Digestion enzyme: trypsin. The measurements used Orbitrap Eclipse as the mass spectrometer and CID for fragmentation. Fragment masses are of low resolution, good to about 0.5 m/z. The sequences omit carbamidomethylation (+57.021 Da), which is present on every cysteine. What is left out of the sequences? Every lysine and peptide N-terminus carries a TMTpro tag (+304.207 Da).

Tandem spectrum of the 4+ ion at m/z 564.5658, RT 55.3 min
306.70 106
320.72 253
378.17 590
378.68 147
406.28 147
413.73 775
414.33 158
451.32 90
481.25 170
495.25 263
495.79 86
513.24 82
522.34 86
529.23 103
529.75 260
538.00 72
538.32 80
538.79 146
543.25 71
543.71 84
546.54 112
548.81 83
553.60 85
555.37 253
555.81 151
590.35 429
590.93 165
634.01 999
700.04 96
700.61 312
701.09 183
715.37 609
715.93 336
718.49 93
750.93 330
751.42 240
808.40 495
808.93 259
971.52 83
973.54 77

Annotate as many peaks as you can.
y1 = 451.32, y4 = 718.49, y8 2+ = 590.35, y9 2+ = 634.01, y10 2+ = 715.37, y11 2+ = 750.93, y12 2+ = 808.40, b1 = 406.28, b3 2+ = 320.72, b5 2+ = 413.73, b7 2+ = 538.79, y4-H2O = 700.61, b6-H2O = 971.52, b7-H2O 2+ = 529.75, a1 or b4 2+ = 378.17, b6 2+ or y11-H2O 3+ = 495.25

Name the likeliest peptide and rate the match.
TPHDAYSGFTRPAVK (very high)

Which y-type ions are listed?
y1, y4, y8, y9, y10, y11 and y12.

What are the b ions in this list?
b1, b3, b5 and b7.